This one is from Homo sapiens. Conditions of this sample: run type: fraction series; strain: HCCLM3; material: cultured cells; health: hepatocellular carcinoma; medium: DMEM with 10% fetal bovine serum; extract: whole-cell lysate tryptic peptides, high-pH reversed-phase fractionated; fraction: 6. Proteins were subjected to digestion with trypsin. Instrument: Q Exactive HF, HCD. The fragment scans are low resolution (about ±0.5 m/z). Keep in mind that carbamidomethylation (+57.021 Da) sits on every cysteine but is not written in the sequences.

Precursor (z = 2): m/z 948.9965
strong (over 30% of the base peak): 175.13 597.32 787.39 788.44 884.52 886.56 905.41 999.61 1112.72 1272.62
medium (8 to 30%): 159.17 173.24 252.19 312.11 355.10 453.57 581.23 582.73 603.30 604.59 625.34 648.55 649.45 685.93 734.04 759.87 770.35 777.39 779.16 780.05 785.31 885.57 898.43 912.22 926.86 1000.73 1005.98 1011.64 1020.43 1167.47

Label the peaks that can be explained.
| m/z | ion |
|---|---|
| 173.24 | a2 |
| 175.13 | y1 |
| 312.11 | y2 |
| 597.32 | a6 |
| 604.59 | b11++ |
| 625.34 | b6 |
| 734.04 | y12++ |
| 770.35 | y6-NH3 |
| 785.31 | b7 |
| 787.39 | y6 |
| 788.44 | y6 M+1 |
| 886.56 | y7 |
| 898.43 | b8 |
| 905.41 | y15++ |
| 999.61 | y8 |
| 1000.73 | y8 M+1 |
| 1011.64 | b9 |
| 1112.72 | y9 |
| 1272.62 | y10 |

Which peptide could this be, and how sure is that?
SLTEGHCLIVPLQHHR, confident